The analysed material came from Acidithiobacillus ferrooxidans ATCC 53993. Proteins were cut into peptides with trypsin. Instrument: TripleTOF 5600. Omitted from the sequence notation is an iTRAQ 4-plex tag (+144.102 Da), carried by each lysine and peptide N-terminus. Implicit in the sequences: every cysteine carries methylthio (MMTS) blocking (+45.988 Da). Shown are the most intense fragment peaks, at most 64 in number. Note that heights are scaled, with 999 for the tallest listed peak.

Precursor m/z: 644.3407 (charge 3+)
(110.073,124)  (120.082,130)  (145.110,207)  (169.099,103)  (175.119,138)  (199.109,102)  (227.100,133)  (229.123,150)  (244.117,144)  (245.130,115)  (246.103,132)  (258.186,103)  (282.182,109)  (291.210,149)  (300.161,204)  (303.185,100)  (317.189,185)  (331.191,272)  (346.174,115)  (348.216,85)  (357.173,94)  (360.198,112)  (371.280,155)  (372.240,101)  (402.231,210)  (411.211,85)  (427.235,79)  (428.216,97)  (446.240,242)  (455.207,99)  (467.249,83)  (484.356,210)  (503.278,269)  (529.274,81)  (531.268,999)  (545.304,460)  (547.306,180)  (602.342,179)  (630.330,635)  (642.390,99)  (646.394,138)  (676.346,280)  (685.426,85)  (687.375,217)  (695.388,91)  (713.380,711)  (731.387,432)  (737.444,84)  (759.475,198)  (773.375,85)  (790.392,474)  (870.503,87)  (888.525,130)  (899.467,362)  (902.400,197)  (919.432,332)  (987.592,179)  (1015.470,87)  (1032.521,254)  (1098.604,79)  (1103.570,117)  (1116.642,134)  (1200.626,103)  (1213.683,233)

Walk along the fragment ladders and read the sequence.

Precursor (3+) at m/z 644.3407: neutral mass 1930.000 Da.

y series, C-terminal residue first, counted from water plus a proton (19.018):
y1 175.119: +156.101 = R
y3 317.189: +142.070 = maybe A + A
y4 446.240: +129.051 = E
y5 545.304: +99.064 = V
y6 676.346: +131.042 = M
y7 790.392: +114.046 = N
y8 919.432: +129.040 = E
y9 1032.521: +113.089 = L/I
y10 1103.570: +71.049 = A
y11 1200.626: +97.056 = P
Subtracting the last y ion from MH+: 730.38 = an unassigned stretch

b-ion ladder, read starting at the N-terminus, from a single proton (1.007):
b1 331.191: +330.184 = W with the terminal +144.10
b2 402.231: +71.040 = A
b3 531.268: +129.037 = E
b4 630.330: +99.062 = V
b5 731.387: +101.057 = T
b7 899.467: +168.080 = maybe A + P; order not shown

What the steps support is WAEVTPALENMVE[gap 142.070]R; they leave the rest open. Mass does not tell L from I, so L stands for either.

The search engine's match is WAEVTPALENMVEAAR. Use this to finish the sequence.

The gap of 142.070 is AA, calculated 142.074.
Total: 1929.974 Da calculated, 1930.000 Da from the precursor.

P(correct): 99%
Fragment assignments: 145.110 (whole tag), 169.099 (internal PA), 175.119 (y1), 199.109 (internal TP), 282.182 (internal PAL), 300.161 (y3-NH3), 317.189 (y3), 331.191 (b1), 402.231 (b2), 428.216 (internal ALEN), 446.240 (y4), 503.278 (a3), 531.268 (b3), 545.304 (y5), 602.342 (a4), 630.330 (b4), 676.346 (y6), 713.380 (b5-H2O), 731.387 (b5), 773.375 (y7-NH3), 790.392 (y7), 899.467 (b7), 902.400 (y8-NH3), 919.432 (y8), 1015.470 (y9-NH3), 1032.521 (y9), 1103.570 (y10), 1200.626 (y11)